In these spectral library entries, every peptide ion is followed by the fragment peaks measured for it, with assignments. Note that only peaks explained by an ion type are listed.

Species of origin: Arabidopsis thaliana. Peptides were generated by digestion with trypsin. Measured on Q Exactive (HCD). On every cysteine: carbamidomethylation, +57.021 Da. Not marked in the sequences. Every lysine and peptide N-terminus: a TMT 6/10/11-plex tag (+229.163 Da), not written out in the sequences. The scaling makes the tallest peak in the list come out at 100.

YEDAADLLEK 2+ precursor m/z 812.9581
136.0777 11 (imm(Y))
230.1738 100 (cleaved tag)
376.2804 39 (y1)
393.2386 11 (b1)
505.3213 16 (y2)
522.2847 14 (b2)
618.4121 9 (y3)
637.3132 49 (b3)
708.3503 9 (b4)
731.4944 26 (y4)
894.4156 46 (b6)
988.6003 24 (y7)
1007.5048 29 (b7)
1120.6016 12 (b8)
1249.6372 15 (b9)
Reliability: 0.99

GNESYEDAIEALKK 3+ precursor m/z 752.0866
136.0749 21 (imm(Y))
230.1689 100 (cleaved tag)
287.1902 8 (b1)
376.2741 39 (y1)
401.2319 8 (b2)
459.3295 14 (y4^2)
459.8304 16 (y4^2 isotope)
502.2805 7 (a3)
530.2753 14 (b3)
599.2944 6 (b4-H2O)
615.9125 9 (y7^2)
617.3070 18 (b4)
733.5286 13 (y2)
780.3754 9 (b5)
846.6147 6 (y3)
909.4169 8 (b6)
917.6558 10 (y4)
1024.4370 29 (b7)
1046.7013 9 (y5)
1095.4781 13 (b8)
Reliability: 0.99

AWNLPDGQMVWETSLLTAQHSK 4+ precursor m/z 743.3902
110.0708 36 (imm(H))
159.0908 55 (imm(W))
230.1691 72 (cleaved tag)
270.1073 11 (internal PDG)
376.2738 69 (y1)
398.1628 30 (internal PDGQ)
450.7565 11 (y6^2)
463.3063 37 (y2)
600.3675 38 (y3)
601.3252 67 (b3)
657.8790 12 (y10^2)
658.3817 16 (y10^2 isotope)
686.4163 22 (a4)
711.3991 24 (y4-NH3)
714.4110 100 (b4)
722.4002 14 (y11^2)
728.4255 17 (y4)
799.4614 28 (y5)
900.5074 37 (y6)
966.4937 21 (b7-NH3)
1013.5902 20 (y7)
1111.5704 27 (b8)
Reliability: 0.99

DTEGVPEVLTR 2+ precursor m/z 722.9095
112.0886 9 (imm(R-NH3))
158.0951 12 (y1-NH3)
175.1221 86 (y1)
230.1740 98 (cleaved tag)
259.1439 22 (y2-NH3)
276.1700 17 (y2)
326.1768 35 (internal VPE)
345.2023 60 (b1)
372.2312 10 (y3-NH3)
418.2571 8 (a2)
439.2629 9 (internal PEVL)
446.2510 14 (b2)
488.3297 49 (y4)
489.3246 26 (y4 isotope)
547.3049 13 (a3)
575.2958 29 (b3)
632.3196 60 (b4)
697.4022 15 (y6-NH3)
703.3956 38 (a5)
714.4201 58 (y6)
731.3907 100 (b5)
870.5114 25 (y8)
957.4888 31 (b7)
1056.5734 11 (b8)
1100.6089 22 (y10)
1270.6761 12 (b10)
1271.6846 16 (b10 isotope)
Reliability: 0.99

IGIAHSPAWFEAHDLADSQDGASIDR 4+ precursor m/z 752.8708
110.0708 100 (imm(H))
120.0802 6 (imm(F))
141.1013 5 (internal PA-CO)
159.0909 10 (imm(W))
169.0964 7 (internal PA)
175.1182 21 (y1)
209.1025 4 (internal AH)
225.0970 4 (internal HS)
230.1690 18 (cleaved tag)
253.0917 6 (internal HD)
315.2583 4 (a1)
324.1289 4 (internal AHD)
343.2534 6 (b1)
355.1753 6 (internal PAW)
361.2300 17 (b5^2)
395.7416 5 (b6-H2O^2)
400.2739 7 (b2)
404.7457 15 (b6^2)
485.3632 5 (a3)
488.7910 7 (b8^2)
490.2583 4 (y4)
513.3574 20 (b3)
556.4012 4 (a4)
584.3943 55 (b4)
618.3174 25 (y6)
710.8765 4 (b11-H2O^2)
711.3803 5 (b11-H2O^2 isotope)
719.8820 4 (b11^2)
720.3860 5 (b11^2 isotope)
721.4552 11 (b5)
722.4496 4 (b5 isotope)
733.3428 10 (y7)
808.4836 8 (b6)
809.4971 4 (b6 isotope)
861.3922 3 (y8)
948.4263 14 (y9)
1063.4581 10 (y10)
1064.4467 4 (y10 isotope)
1134.4923 10 (y11)
1247.5864 7 (y12)
1362.6112 7 (y13)
Reliability: 0.99

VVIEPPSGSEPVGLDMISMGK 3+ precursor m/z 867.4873
169.1360 31 (internal PV-CO)
197.1322 18 (internal PV)
230.1749 40 (cleaved tag)
254.1542 23 (internal PVG)
301.2483 6 (a1)
329.2455 16 (b1)
376.2814 25 (y1)
428.3158 23 (b2)
433.3022 58 (y2)
482.2701 24 (internal PVGLD)
541.3961 31 (b3)
542.4064 17 (b3 isotope)
555.2503 12 (internal PPSGSE)
564.3480 18 (y3)
651.3803 66 (y4)
670.4459 100 (b4)
764.4660 20 (y5)
767.5077 13 (b5)
895.5111 9 (y6)
1010.5516 8 (y7)
1011.5521 10 (y7 isotope)
1012.5483 11 (y7 2nd isotope)
1180.6559 11 (y9)
1181.6403 9 (y9 isotope)
1224.6931 22 (b10)
1225.6960 32 (b10 isotope)
Reliability: 0.99